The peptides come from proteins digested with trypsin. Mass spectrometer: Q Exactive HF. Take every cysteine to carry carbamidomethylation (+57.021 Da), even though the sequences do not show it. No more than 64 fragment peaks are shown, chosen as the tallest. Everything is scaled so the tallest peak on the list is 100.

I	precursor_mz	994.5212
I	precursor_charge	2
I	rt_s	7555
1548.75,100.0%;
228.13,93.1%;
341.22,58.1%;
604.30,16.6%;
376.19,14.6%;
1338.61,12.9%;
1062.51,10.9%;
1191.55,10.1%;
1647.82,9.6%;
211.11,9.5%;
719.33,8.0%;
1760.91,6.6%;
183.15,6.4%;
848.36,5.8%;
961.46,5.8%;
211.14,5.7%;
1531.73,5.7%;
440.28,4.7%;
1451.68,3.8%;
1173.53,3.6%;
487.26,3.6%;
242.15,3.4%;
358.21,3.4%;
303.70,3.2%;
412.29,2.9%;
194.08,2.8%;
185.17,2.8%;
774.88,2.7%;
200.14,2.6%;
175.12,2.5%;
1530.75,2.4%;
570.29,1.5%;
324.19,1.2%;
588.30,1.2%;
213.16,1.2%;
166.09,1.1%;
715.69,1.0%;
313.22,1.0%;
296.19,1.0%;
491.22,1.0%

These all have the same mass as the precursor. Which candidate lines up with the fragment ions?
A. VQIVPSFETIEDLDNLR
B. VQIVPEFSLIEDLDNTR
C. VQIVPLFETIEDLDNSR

The answer is C. Count of matched b and y ions: 9 for A, 10 for B and 16 for C.

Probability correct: 0.99
Interpreted peaks:
175.12 → y1
376.19 → y3
491.22 → y4
604.30 → y5
719.33 → y6
961.46 → y8
1062.51 → y9
1191.55 → y10
1338.61 → y11
1548.75 → y13
774.88 → y13++
1647.82 → y14
1760.91 → y15
228.13 → b2
341.22 → b3
440.28 → b4
1173.53 → y10-H2O
1530.75 → y13-H2O
1531.73 → y13-NH3
211.11 → b2-NH3
324.19 → b3-NH3
200.14 → a2
313.22 → a3
412.29 → a4
183.15 → internal PL-CO
185.17 → internal IV-CO
211.14 → internal PL
213.16 → internal IV
242.15 → internal QI
358.21 → internal PLF
487.26 → internal PLFE
588.30 → internal PLFET